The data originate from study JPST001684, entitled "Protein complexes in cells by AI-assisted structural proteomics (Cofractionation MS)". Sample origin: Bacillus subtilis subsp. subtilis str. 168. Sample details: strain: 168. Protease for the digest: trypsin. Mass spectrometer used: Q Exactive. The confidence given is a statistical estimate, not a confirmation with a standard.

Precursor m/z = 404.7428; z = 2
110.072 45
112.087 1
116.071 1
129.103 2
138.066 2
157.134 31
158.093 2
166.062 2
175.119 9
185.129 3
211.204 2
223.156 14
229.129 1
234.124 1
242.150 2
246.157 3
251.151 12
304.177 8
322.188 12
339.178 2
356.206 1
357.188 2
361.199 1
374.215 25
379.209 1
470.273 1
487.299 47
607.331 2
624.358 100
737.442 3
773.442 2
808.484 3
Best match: AIHIQAR (confident, 99%)
Mods: none
Chemical formula: C35H61N13O9
Calculated mass: 807.4715 Da
Intensity explained: 96%
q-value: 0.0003
From protein: FMN-dependent NADH:quinone oxidoreductase 2 (azoR2, O32224)
Residues: 141-147
Residues the ladder does not order: none
Peaks accounted for: 110.072 imm H | 112.087 imm R-NH3 | 157.134 a2 | 158.093 y1-NH3 | 175.119 y1 | 185.129 b2 | 223.156 int IH-CO | 229.129 y2-NH3 | 242.150 int IQ | 246.157 y2 | 251.151 int IH | 304.177 b3-H2O | 322.188 b3 | 356.206 y3-H2O | 357.188 y3-NH3 | 374.215 y3 | 379.209 int HIQ | 470.273 y4-NH3 | 487.299 y4 | 607.331 y5-NH3 | 624.358 y5 | 737.442 y6 | 808.484 precursor